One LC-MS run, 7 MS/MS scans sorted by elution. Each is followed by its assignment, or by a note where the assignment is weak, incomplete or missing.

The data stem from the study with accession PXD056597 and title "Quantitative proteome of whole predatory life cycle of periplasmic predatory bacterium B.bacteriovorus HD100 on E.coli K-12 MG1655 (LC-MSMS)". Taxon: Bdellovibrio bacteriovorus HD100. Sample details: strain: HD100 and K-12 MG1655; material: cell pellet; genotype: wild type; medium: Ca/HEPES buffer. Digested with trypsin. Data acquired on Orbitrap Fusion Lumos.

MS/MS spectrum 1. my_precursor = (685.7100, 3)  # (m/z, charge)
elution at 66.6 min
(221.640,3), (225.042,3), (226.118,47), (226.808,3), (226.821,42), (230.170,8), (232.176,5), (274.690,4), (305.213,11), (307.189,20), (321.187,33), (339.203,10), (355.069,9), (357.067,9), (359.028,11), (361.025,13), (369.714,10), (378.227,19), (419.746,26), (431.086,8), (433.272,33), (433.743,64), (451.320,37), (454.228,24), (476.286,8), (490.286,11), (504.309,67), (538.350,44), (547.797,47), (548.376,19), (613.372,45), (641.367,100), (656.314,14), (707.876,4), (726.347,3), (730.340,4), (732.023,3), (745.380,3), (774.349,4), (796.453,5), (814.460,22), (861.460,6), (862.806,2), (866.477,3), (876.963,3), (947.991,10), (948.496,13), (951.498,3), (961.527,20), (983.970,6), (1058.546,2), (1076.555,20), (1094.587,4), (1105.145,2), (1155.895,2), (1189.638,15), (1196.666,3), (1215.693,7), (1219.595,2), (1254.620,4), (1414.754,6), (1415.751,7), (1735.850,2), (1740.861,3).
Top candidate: (+304.21)-QAHPQIDFEFSK(+304.21) (confidence 99%)
Protein match: histidine kinase (ntrY, Q6MIW0) | Order not shown by the fragments: E9-F10
Ion assignments:
(221.640,3) (unknown), (225.042,3) (unknown), (226.118,47) (internal PQ), (226.808,3) (unknown), (226.821,42) (unknown), (230.170,8) (unknown), (232.176,5) (unknown), (274.690,4) (unknown), (305.213,11) (tag ion), (307.189,20) (unknown), (321.187,33) (b3++), (339.203,10) (internal PQI), (355.069,9) (unknown), (357.067,9) (unknown), (359.028,11) (unknown), (361.025,13) (unknown), (369.714,10) (b4++), (378.227,19) (unknown), (419.746,26) (unknown), (431.086,8) (unknown), (433.272,33) (b1+), (433.743,64) (b5++), (451.320,37) (y1+), (454.228,24) (internal PQID), (476.286,8) (unknown), (490.286,11) (b6++), (504.309,67) (b2+), (538.350,44) (y2+), (547.797,47) (b7++), (548.376,19) (unknown), (613.372,45) (a3+), (641.367,100) (b3+), (656.314,14) (unknown), (707.876,4) (y9++), (726.347,3) (unknown), (730.340,4) (internal PQIDFE), (732.023,3) (unknown), (745.380,3) (unknown), (774.349,4) (unknown), (796.453,5) (y4-H2O+), (814.460,22) (y4+), (861.460,6) (unknown), (862.806,2) (unknown), (866.477,3) (b5+), (876.963,3) (unknown), (947.991,10) (unknown), (948.496,13) (unknown), (951.498,3) (unknown), (961.527,20) (y5+), (983.970,6) (unknown), (1058.546,2) (y6-H2O+), (1076.555,20) (y6+), (1094.587,4) (b7+), (1105.145,2) (unknown), (1155.895,2) (unknown), (1189.638,15) (y7+), (1196.666,3) (unknown), (1215.693,7) (unknown), (1219.595,2) (unknown), (1254.620,4) (unknown), (1414.754,6) (y9+), (1415.751,7) (y9+ iso1), (1735.850,2) (unknown), (1740.861,3) (unknown).

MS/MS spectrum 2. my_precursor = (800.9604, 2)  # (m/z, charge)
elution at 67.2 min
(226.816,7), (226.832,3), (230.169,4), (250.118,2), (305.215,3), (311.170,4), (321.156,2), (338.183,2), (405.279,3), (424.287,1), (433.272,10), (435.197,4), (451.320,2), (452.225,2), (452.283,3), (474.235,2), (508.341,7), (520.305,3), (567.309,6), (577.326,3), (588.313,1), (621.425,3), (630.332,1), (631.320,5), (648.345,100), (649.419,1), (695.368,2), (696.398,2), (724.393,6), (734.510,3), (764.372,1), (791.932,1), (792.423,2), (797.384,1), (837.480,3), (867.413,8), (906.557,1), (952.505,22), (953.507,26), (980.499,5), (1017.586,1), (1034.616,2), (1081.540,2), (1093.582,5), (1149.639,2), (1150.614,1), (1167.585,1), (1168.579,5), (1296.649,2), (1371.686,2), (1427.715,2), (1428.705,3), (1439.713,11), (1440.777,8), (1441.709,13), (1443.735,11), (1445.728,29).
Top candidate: (+304.21)-FDQGDIIGK(+304.21) (confidence 90%)
Protein match: Penicillin-binding protein (Bd2460, Q6MKD9) | Order not shown by the fragments: G4-D5
Ion assignments:
(226.816,7) (unknown), (226.832,3) (unknown), (230.169,4) (unknown), (250.118,2) (unknown), (305.215,3) (tag ion), (311.170,4) (unknown), (321.156,2) (unknown), (338.183,2) (unknown), (405.279,3) (unknown), (424.287,1) (a1+), (433.272,10) (unknown), (435.197,4) (unknown), (451.320,2) (y1+), (452.225,2) (unknown), (452.283,3) (b1+), (474.235,2) (unknown), (508.341,7) (y2+), (520.305,3) (unknown), (567.309,6) (b2+), (577.326,3) (unknown), (588.313,1) (unknown), (621.425,3) (y3+), (630.332,1) (unknown), (631.320,5) (unknown), (648.345,100) (unknown), (649.419,1) (unknown), (695.368,2) (b3+), (696.398,2) (unknown), (724.393,6) (unknown), (734.510,3) (y4+), (764.372,1) (unknown), (791.932,1) (unknown), (792.423,2) (unknown), (797.384,1) (unknown), (837.480,3) (unknown), (867.413,8) (b5+), (906.557,1) (y6+), (952.505,22) (unknown), (953.507,26) (unknown), (980.499,5) (b6+), (1017.586,1) (y7-NH3+), (1034.616,2) (y7+), (1081.540,2) (unknown), (1093.582,5) (b7+), (1149.639,2) (y8+), (1150.614,1) (b8+), (1167.585,1) (unknown), (1168.579,5) (unknown), (1296.649,2) (unknown), (1371.686,2) (unknown), (1427.715,2) (unknown), (1428.705,3) (unknown), (1439.713,11) (unknown), (1440.777,8) (unknown), (1441.709,13) (unknown), (1443.735,11) (unknown), (1445.728,29) (unknown).
Likely also present: (+304.21)-QSGFLDPVNYR/2 at m/z 800.43, with y2+ 338.183, y3+ 452.225, b2+ 520.305, b3+ 577.326, y5+ 648.345, b4+ 724.393, b5+ 837.480, b6+ 952.505, y10+ 1167.585

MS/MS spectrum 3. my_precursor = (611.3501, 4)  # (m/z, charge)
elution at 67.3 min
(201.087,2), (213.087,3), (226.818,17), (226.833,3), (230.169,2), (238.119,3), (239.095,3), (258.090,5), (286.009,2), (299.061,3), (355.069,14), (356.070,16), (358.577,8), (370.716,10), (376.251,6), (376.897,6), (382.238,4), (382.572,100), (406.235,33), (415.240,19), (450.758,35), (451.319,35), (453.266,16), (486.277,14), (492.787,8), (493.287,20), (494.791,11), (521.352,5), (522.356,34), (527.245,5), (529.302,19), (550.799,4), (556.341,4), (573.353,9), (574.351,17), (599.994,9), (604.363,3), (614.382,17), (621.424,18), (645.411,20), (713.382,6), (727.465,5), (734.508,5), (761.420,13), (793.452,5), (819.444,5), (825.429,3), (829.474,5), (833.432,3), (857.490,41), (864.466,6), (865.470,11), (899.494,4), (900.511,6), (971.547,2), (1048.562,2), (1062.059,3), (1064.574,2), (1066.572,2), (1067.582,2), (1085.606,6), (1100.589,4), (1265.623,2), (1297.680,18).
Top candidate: (+304.21)-HRK(+304.21)DPDLDPDLLMLR (confidence 80%); or another sequence or form (confidence 20%)
Ion assignments:
(201.087,2) (unknown), (213.087,3) (unknown), (226.818,17) (unknown), (226.833,3) (unknown), (230.169,2) (unknown), (238.119,3) (unknown), (239.095,3) (unknown), (258.090,5) (unknown), (286.009,2) (unknown), (299.061,3) (unknown), (355.069,14) (unknown), (356.070,16) (unknown), (358.577,8) (unknown), (370.716,10) (unknown), (376.251,6) (unknown), (376.897,6) (unknown), (382.238,4) (unknown), (382.572,100) (b4+++), (406.235,33) (unknown), (415.240,19) (unknown), (450.758,35) (unknown), (451.319,35) (unknown), (453.266,16) (b6+++), (486.277,14) (unknown), (492.787,8) (unknown), (493.287,20) (unknown), (494.791,11) (unknown), (521.352,5) (unknown), (522.356,34) (unknown), (527.245,5) (unknown), (529.302,19) (b8+++), (550.799,4) (unknown), (556.341,4) (unknown), (573.353,9) (b4++), (574.351,17) (unknown), (599.994,9) (b10+++), (604.363,3) (unknown), (614.382,17) (unknown), (621.424,18) (unknown), (645.411,20) (y5+), (713.382,6) (unknown), (727.465,5) (unknown), (734.508,5) (unknown), (761.420,13) (unknown), (793.452,5) (b8++), (819.444,5) (unknown), (825.429,3) (unknown), (829.474,5) (unknown), (833.432,3) (unknown), (857.490,41) (y7+), (864.466,6) (unknown), (865.470,11) (unknown), (899.494,4) (b10++), (900.511,6) (unknown), (971.547,2) (unknown), (1048.562,2) (unknown), (1062.059,3) (unknown), (1064.574,2) (unknown), (1066.572,2) (unknown), (1067.582,2) (y9-H2O+), (1085.606,6) (y9+), (1100.589,4) (unknown), (1265.623,2) (unknown), (1297.680,18) (y11+).

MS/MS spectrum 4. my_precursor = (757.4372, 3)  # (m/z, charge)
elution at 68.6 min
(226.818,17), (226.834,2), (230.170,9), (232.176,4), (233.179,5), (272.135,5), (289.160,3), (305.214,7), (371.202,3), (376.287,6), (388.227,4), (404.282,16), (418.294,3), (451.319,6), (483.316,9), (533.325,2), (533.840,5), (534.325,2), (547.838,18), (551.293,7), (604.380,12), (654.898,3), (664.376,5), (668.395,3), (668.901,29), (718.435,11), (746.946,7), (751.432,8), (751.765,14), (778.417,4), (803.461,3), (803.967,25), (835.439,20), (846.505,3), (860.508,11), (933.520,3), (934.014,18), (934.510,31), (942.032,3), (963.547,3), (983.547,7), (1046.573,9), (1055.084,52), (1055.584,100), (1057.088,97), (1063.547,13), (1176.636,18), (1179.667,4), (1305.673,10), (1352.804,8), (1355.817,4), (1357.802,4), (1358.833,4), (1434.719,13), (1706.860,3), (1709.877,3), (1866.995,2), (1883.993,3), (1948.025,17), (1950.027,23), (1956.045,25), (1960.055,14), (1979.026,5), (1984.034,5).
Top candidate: (+304.21)-VK(+304.21)EELEVGNLYVNR (confidence 99%)
Protein match: L-glutamate gamma-semialdehyde dehydrogenase (putA, Q6MNK1) | Order not shown by the fragments: N13-R14
Ion assignments:
(226.818,17) (unknown), (226.834,2) (unknown), (230.170,9) (unknown), (232.176,4) (unknown), (233.179,5) (unknown), (272.135,5) (y2-NH3+), (289.160,3) (y2+), (305.214,7) (tag ion), (371.202,3) (y3-NH3+), (376.287,6) (a1+), (388.227,4) (y3+), (404.282,16) (b1+), (418.294,3) (unknown), (451.319,6) (unknown), (483.316,9) (b3++), (533.325,2) (unknown), (533.840,5) (unknown), (534.325,2) (unknown), (547.838,18) (b4++), (551.293,7) (y4+), (604.380,12) (b5++), (654.898,3) (unknown), (664.376,5) (y5+), (668.395,3) (unknown), (668.901,29) (b6++), (718.435,11) (b7++), (746.946,7) (b8++), (751.432,8) (prec-H2O+++), (751.765,14) (prec-NH3+++), (778.417,4) (y6+), (803.461,3) (unknown), (803.967,25) (b9++), (835.439,20) (y7+), (846.505,3) (unknown), (860.508,11) (b10++), (933.520,3) (b11-NH3++), (934.014,18) (y13++), (934.510,31) (y8+), (942.032,3) (b11++), (963.547,3) (unknown), (983.547,7) (unknown), (1046.573,9) (unknown), (1055.084,52) (unknown), (1055.584,100) (unknown), (1057.088,97) (unknown), (1063.547,13) (y9+), (1176.636,18) (y10+), (1179.667,4) (unknown), (1305.673,10) (y11+), (1352.804,8) (unknown), (1355.817,4) (unknown), (1357.802,4) (unknown), (1358.833,4) (unknown), (1434.719,13) (y12+), (1706.860,3) (unknown), (1709.877,3) (unknown), (1866.995,2) (unknown), (1883.993,3) (unknown), (1948.025,17) (unknown), (1950.027,23) (unknown), (1956.045,25) (unknown), (1960.055,14) (unknown), (1979.026,5) (unknown), (1984.034,5) (unknown).

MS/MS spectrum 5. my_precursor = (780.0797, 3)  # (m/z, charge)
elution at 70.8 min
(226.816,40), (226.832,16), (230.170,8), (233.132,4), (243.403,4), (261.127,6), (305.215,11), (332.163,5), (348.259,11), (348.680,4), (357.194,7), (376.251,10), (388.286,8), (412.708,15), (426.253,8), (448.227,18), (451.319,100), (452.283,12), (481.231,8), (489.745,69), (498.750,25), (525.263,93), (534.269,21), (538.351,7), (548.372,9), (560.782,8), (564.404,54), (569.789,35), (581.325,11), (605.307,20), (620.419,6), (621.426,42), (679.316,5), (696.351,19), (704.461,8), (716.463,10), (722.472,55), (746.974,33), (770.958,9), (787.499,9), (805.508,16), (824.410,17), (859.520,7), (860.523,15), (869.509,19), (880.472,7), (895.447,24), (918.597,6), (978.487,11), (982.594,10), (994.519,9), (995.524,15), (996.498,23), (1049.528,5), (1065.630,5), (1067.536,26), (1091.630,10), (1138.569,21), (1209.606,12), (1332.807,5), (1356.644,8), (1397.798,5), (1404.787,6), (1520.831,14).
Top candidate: (+304.21)-FEDQATAAAM(+15.99)LM(+15.99)TGIK(+304.21) (confidence 99%)
Protein match: ATP synthase subunit beta (atpD, Q6MGM7) | Order not shown by the fragments: none
Ion assignments:
(226.816,40) (unknown), (226.832,16) (unknown), (230.170,8) (unknown), (233.132,4) (internal M(+15.99)L-CO), (243.403,4) (unknown), (261.127,6) (internal M(+15.99)L), (305.215,11) (tag ion), (332.163,5) (internal AM(+15.99)L), (348.259,11) (unknown), (348.680,4) (unknown), (357.194,7) (unknown), (376.251,10) (unknown), (388.286,8) (unknown), (412.708,15) (unknown), (426.253,8) (y5-H2O++), (448.227,18) (unknown), (451.319,100) (y1+), (452.283,12) (b1+), (481.231,8) (unknown), (489.745,69) (unknown), (498.750,25) (unknown), (525.263,93) (unknown), (534.269,21) (unknown), (538.351,7) (unknown), (548.372,9) (unknown), (560.782,8) (unknown), (564.404,54) (y2+), (569.789,35) (unknown), (581.325,11) (b2+), (605.307,20) (unknown), (620.419,6) (unknown), (621.426,42) (y3+), (679.316,5) (unknown), (696.351,19) (b3+), (704.461,8) (y4-H2O+), (716.463,10) (unknown), (722.472,55) (y4+), (746.974,33) (unknown), (770.958,9) (unknown), (787.499,9) (unknown), (805.508,16) (y5-CH4SO+), (824.410,17) (b4+), (859.520,7) (unknown), (860.523,15) (unknown), (869.509,19) (y5+), (880.472,7) (unknown), (895.447,24) (b5+), (918.597,6) (y6-CH4SO+), (978.487,11) (b6-H2O+), (982.594,10) (y6+), (994.519,9) (unknown), (995.524,15) (unknown), (996.498,23) (b6+), (1049.528,5) (b7-H2O+), (1065.630,5) (y7-CH4SO+), (1067.536,26) (b7+), (1091.630,10) (unknown), (1138.569,21) (b8+), (1209.606,12) (b9+), (1332.807,5) (unknown), (1356.644,8) (b10+), (1397.798,5) (unknown), (1404.787,6) (unknown), (1520.831,14) (unknown).

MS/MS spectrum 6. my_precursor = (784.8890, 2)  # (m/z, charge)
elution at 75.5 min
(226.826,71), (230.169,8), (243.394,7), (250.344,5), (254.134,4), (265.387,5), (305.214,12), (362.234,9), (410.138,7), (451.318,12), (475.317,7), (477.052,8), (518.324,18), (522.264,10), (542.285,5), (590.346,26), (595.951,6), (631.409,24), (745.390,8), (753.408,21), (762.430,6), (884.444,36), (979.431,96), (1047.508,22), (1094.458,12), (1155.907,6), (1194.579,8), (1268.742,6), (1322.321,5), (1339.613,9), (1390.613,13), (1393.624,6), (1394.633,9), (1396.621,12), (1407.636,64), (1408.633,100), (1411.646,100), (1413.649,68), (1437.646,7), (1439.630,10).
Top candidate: (+304.21)-GIDYMYFAER (confidence 99%)
Protein match: Putative cyclic beta-1,2-glucan modification protein (Bd1673, Q6MMF9) | Order not shown by the fragments: A8-R10
Ion assignments:
(226.826,71) (unknown), (230.169,8) (unknown), (243.394,7) (unknown), (250.344,5) (unknown), (254.134,4) (unknown), (265.387,5) (unknown), (305.214,12) (tag ion), (362.234,9) (b1+), (410.138,7) (internal DYM), (451.318,12) (unknown), (475.317,7) (b2+), (477.052,8) (unknown), (518.324,18) (unknown), (522.264,10) (y4+), (542.285,5) (unknown), (590.346,26) (b3+), (595.951,6) (unknown), (631.409,24) (unknown), (745.390,8) (unknown), (753.408,21) (b4+), (762.430,6) (unknown), (884.444,36) (b5+), (979.431,96) (y7+), (1047.508,22) (b6+), (1094.458,12) (y8+), (1155.907,6) (unknown), (1194.579,8) (b7+), (1268.742,6) (unknown), (1322.321,5) (unknown), (1339.613,9) (unknown), (1390.613,13) (unknown), (1393.624,6) (unknown), (1394.633,9) (unknown), (1396.621,12) (unknown), (1407.636,64) (unknown), (1408.633,100) (unknown), (1411.646,100) (unknown), (1413.649,68) (unknown), (1437.646,7) (unknown), (1439.630,10) (unknown).

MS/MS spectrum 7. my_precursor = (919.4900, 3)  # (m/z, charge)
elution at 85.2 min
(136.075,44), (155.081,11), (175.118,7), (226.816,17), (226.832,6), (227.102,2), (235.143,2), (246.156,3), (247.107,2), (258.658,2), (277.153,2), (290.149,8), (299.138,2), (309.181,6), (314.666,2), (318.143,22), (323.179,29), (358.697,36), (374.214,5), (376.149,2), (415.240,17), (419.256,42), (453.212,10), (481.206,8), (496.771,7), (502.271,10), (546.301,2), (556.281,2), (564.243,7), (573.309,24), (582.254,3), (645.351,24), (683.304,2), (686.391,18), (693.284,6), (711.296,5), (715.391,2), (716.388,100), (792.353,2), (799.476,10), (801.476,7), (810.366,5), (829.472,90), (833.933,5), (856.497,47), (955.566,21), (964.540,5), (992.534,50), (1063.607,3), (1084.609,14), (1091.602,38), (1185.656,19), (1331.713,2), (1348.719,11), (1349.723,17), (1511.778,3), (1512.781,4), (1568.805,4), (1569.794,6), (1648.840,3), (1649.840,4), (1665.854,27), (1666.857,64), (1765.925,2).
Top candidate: (+304.21)-NPEAIYVPGYYTEVGLIAQQAR (confidence 99%)
Protein match: Branched-chain amino acid ABC transporter, amino acid-binding protein (Bd3385, Q6MHZ9) | Order not shown by the fragments: P2-E3
Ion assignments:
(136.075,44) (imm. Y), (155.081,11) (internal PG), (175.118,7) (y1+), (226.816,17) (unknown), (226.832,6) (unknown), (227.102,2) (internal PE), (235.143,2) (unknown), (246.156,3) (y2+), (247.107,2) (unknown), (258.658,2) (unknown), (277.153,2) (internal IY), (290.149,8) (unknown), (299.138,2) (unknown), (309.181,6) (unknown), (314.666,2) (unknown), (318.143,22) (internal PGY), (323.179,29) (unknown), (358.697,36) (unknown), (374.214,5) (y3+), (376.149,2) (unknown), (415.240,17) (unknown), (419.256,42) (b1+), (453.212,10) (unknown), (481.206,8) (internal PGYY), (496.771,7) (unknown), (502.271,10) (y4+), (546.301,2) (unknown), (556.281,2) (y5-NH3+), (564.243,7) (unknown), (573.309,24) (y5+), (582.254,3) (internal PGYYT), (645.351,24) (b3+), (683.304,2) (unknown), (686.391,18) (y6+), (693.284,6) (unknown), (711.296,5) (internal PGYYTE), (715.391,2) (unknown), (716.388,100) (b4+), (792.353,2) (unknown), (799.476,10) (y7+), (801.476,7) (a5+), (810.366,5) (unknown), (829.472,90) (b5+), (833.933,5) (unknown), (856.497,47) (y8+), (955.566,21) (y9+), (964.540,5) (a6+), (992.534,50) (b6+), (1063.607,3) (a7+), (1084.609,14) (y10+), (1091.602,38) (b7+), (1185.656,19) (y11+), (1331.713,2) (unknown), (1348.719,11) (y12+), (1349.723,17) (y12+ iso1), (1511.778,3) (y13+), (1512.781,4) (y13+ iso1), (1568.805,4) (y14+), (1569.794,6) (unknown), (1648.840,3) (y15-NH3+), (1649.840,4) (y15-NH3+ iso1), (1665.854,27) (y15+), (1666.857,64) (unknown), (1765.925,2) (unknown).